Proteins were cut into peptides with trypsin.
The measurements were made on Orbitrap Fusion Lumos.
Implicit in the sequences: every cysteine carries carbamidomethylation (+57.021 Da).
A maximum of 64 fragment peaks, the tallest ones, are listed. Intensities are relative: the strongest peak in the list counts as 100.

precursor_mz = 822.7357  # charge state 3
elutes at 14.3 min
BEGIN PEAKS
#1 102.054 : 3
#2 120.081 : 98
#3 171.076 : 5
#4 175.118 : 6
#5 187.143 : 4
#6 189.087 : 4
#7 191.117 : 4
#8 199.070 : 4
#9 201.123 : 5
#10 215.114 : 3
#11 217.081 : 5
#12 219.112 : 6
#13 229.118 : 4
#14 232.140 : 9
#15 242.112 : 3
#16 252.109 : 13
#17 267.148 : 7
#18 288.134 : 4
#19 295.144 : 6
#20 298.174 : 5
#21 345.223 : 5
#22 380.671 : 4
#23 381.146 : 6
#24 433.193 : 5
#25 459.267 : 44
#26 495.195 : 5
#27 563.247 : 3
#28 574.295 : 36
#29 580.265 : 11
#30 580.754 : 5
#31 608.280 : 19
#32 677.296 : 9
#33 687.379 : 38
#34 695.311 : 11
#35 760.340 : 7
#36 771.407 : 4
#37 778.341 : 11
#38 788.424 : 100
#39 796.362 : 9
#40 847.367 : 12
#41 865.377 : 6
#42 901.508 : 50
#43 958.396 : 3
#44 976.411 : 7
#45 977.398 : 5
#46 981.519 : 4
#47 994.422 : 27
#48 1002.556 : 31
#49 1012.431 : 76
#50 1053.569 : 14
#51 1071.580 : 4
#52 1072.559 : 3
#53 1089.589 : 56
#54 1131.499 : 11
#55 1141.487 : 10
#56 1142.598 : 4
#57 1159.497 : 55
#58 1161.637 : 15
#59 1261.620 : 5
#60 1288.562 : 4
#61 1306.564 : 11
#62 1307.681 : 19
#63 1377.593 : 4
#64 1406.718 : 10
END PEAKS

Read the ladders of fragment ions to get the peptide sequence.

Precursor (3+) at m/z 822.7357: neutral mass 2465.185 Da.

y series read C-terminus first; origin at water plus a proton (19.018):
y1 175.118: +156.100 = R
y2 232.140: +57.022 = G
y3 345.223: +113.083 = L/I
y4 459.267: +114.044 = N
y5 574.295: +115.028 = D
y6 687.379: +113.084 = L/I
y7 788.424: +101.045 = T
y8 901.508: +113.084 = L/I
y9 1002.556: +101.048 = T
y10 1089.589: +87.033 = S
y12 1307.681: +218.092 = a gap (could be A + F, or A + M(+15.99), or M + S, in either order)
What remains between the final y ion and the whole peptide (MH+)? 1158.51 = a gap (residues unknown)

b series, reading in from the N-terminus, initial value a proton (1.007):
b2 252.109: +251.102 = a gap (could be H + N, in either order)
b3 381.146: +129.037 = E
b 495.195: +114.049 = a gap consistent with N, or G + G
b 608.280: +113.085 = L/I
b 695.311: +87.031 = S
b 796.362: +101.051 = T
b 1012.431: +216.069 = a gap (could be D + T, or E + S, in either order)
b 1159.497: +147.066 = F
b 1306.564: +147.067 = F
b 1377.593: +71.029 = A

These singly charged ions give only part of the sequence: [251.102]E[114.049]LST[216.069]FFASTLTLDNLGR. Any L could be I.

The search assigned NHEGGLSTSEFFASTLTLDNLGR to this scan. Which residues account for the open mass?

251.102: NH, 251.102 by calculation
114.049: GG, 114.043 by calculation
216.069: SE, 216.075 by calculation
Calculated mass 2465.182 Da; observed 2465.185 Da.

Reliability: 99%
What each peak is:
* 102.054 = immonium E
* 120.081 = immonium F
* 171.076 = int. ST-H2O
* 175.118 = y1
* 189.087 = int. ST
* 191.117 = int. FA-CO
* 199.070 = int. SE-H2O
* 201.123 = int. LS
* 215.114 = y2-NH3
* 217.081 = int. SE
* 219.112 = int. FA
* 229.118 = int. LD
* 232.140 = y2
* 252.109 = b2
* 267.148 = int. FF-CO
* 295.144 = int. FF
* 345.223 = y3
* 381.146 = b3
* 433.193 = b9-H2O(2+)
* 459.267 = y4
* 495.195 = b5
* 574.295 = y5
* 608.280 = b6
* 677.296 = b7-H2O
* 687.379 = y6
* 695.311 = b7
* 771.407 = y7-NH3
* 778.341 = b8-H2O
* 788.424 = y7
* 796.362 = b8
* 865.377 = b9-H2O
* 901.508 = y8
* 994.422 = b10-H2O
* 1002.556 = y9
* 1012.431 = b10
* 1071.580 = y10-H2O
* 1072.559 = y10-NH3
* 1089.589 = y10
* 1131.499 = a11
* 1141.487 = b11-H2O
* 1142.598 = y11-H2O
* 1159.497 = b11
* 1288.562 = b12-H2O
* 1306.564 = b12
* 1307.681 = y12
* 1377.593 = b13